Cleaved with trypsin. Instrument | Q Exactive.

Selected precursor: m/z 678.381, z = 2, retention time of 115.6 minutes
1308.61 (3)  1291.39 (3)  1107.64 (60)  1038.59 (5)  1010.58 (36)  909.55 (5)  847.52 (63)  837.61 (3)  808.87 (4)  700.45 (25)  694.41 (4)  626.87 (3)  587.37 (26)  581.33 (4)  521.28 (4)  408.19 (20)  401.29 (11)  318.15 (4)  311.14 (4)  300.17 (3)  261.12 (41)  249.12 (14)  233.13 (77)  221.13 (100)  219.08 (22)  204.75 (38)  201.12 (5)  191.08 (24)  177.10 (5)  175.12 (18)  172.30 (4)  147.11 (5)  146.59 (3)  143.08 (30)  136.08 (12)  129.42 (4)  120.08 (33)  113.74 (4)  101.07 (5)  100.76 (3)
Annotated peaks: 120.08: immonium F, 136.08: immonium Y, 175.12: y1, 221.13: a2, 233.13: int(PY-CO), 249.12: b2, 261.12: int(PY), 300.17: int(IW), 311.14: int(YF), 401.29: y3, 408.19: int(FPY), 521.28: int(PYFI), 587.37: y4, 700.45: y5, 847.52: y6, 1010.58: y7, 1107.64: y8
Putative peptide: TFPYFIWLLR - confident
Calculated monoisotopic mass: 1354.7438 Da
Share of listed intensity explained: 74%
Bond coverage: 7 of 9
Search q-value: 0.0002
Residues the ladder does not order: T1-F2